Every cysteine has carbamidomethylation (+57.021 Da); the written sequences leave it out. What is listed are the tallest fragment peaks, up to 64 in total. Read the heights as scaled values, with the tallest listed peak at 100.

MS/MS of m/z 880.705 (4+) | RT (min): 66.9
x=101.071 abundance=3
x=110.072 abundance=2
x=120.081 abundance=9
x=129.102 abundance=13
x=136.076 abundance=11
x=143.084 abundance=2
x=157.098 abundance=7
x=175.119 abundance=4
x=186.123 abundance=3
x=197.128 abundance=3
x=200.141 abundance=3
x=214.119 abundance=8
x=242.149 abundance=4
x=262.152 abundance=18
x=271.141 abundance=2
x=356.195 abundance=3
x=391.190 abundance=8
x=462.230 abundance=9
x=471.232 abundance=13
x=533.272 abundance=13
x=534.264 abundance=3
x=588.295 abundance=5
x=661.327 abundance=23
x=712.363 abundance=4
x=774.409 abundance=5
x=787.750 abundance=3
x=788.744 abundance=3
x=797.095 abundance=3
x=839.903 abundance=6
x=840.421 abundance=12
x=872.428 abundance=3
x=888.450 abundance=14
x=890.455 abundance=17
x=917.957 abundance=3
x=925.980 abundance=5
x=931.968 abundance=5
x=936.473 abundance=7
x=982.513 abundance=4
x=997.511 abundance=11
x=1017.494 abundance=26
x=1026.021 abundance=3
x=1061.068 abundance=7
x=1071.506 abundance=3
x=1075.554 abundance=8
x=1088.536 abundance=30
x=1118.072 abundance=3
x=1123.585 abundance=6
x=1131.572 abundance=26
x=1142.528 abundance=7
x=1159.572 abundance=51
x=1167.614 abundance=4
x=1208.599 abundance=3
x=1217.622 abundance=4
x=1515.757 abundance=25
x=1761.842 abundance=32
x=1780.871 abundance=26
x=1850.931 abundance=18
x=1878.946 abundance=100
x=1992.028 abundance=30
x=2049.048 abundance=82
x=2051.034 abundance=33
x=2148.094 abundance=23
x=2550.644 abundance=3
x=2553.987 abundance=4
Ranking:
1) QRADLGAYQNRLEYTVIGVNVAAENLQAAESR [0.98]
Elemental formula: C150H243N47O51
Calculated mass: 3518.7866 Da
Bonds covered: 21 of 31
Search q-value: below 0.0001
Neutral mass: 3518.791 Da
Residues whose order the peaks leave open: Q1-D4, L5-A7, Y8-E13
Matched peaks: y1 175.119, y2 262.152, y3 391.190, y4 462.230, y5 533.272, y6 661.327, y7 774.409, y8 888.450, y9 1017.494, y10 1088.536, y11 1159.572, b4 471.232, b7 712.363, b13 1515.757, b14(2+) 839.903, b15(2+) 890.455, b16 1878.946, b17 1992.028, b18 2049.048, b19 2148.094, b20(2+) 1131.572, b21(3+) 787.750, y10-NH3 1071.506, y11-NH3 1142.528, b15-H2O 1761.842, a1 101.071, int GV-CO 129.102, int GV 157.098, int VN-CO 186.123, int VN 214.119, int LQ 242.149, int GVN 271.141, int NLQ 356.195, imm Y 136.076

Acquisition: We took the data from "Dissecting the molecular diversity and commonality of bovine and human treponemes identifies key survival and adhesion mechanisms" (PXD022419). Conditions of this sample: material: cell pellet. The protease here was trypsin. Run on Q Exactive.